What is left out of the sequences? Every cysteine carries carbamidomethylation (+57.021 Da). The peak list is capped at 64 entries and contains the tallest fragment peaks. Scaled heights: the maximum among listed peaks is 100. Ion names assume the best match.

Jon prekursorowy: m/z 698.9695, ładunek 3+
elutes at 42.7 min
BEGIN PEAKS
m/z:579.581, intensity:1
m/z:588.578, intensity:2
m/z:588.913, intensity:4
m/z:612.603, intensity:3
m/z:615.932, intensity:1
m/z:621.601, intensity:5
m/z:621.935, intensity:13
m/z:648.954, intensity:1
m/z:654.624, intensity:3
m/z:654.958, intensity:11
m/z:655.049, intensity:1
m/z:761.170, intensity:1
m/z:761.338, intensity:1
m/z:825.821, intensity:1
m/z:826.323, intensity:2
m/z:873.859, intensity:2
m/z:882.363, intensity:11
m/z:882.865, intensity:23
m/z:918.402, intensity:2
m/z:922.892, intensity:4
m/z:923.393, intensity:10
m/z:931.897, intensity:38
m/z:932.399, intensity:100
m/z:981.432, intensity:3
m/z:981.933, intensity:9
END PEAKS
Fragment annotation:
825.821: b13(2+)
882.363: b14(2+) +L
931.897: b15(2+) +V
981.432: b16(2+) +V
922.892: b15-18(2+)
826.323: b13(2+) isotope
882.865: b14(2+) isotope
Ranked matches: {"EFHSHEFHSHEDMLVVD": 0.75}

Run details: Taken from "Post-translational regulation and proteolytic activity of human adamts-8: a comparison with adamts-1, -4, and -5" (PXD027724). The sample was prepared from Homo sapiens. Recorded for this sample: material: recombinant osteopontin in vitro digest; treatment: ADAMTS8 digestion. Enzymatic digestion was performed using trypsin. MS instrument: Orbitrap Fusion Lumos | fragmentation: CID.